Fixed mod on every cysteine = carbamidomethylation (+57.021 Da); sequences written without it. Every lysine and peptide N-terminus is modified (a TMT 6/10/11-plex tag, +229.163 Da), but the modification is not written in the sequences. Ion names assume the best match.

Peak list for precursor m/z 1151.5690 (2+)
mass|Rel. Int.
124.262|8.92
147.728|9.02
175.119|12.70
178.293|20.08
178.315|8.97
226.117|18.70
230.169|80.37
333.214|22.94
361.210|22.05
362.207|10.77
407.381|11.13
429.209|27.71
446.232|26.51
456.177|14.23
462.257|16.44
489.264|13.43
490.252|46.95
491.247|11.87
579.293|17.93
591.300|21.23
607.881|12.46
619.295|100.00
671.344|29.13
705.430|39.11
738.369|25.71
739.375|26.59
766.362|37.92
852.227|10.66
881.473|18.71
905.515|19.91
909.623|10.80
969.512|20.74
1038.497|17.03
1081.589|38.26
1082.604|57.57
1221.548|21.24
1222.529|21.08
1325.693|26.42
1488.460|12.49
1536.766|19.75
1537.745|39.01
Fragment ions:
175.12  y1
226.12  int(PQ)
230.17  whole tag
333.21  a1
361.21  b1
429.21  y4-17
446.23  y4
462.26  a2
490.25  b2
591.30  a3
619.30  b3
671.34  y6
738.37  a4
766.36  b4
881.47  y8
1081.59  y10
1536.77  y14
Peptide matches:
1. MEEFPDQDISPLPQPSSR	0.99
Modifications: only the fixed ones
Explained intensity: 55%
Bonds covered: 9 of 17
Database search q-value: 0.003
Source protein: NFATC2-interacting protein (Nfatc2ip, O09130)
Protein's organism: Mus musculus
Order taken from the database: P5-D8, I9-S10, P11-L12, P13-Q14, P15-S17

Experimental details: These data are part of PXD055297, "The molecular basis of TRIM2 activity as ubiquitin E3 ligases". The study covers Homo sapiens and Mus musculus. Sample conditions: method: TMT isobaric labelling, high pH reversed-phase fractionation, nanoLC-MS/MS DDA; fraction: fraction 7. For digestion, trypsin was used. Peptides were fragmented with HCD.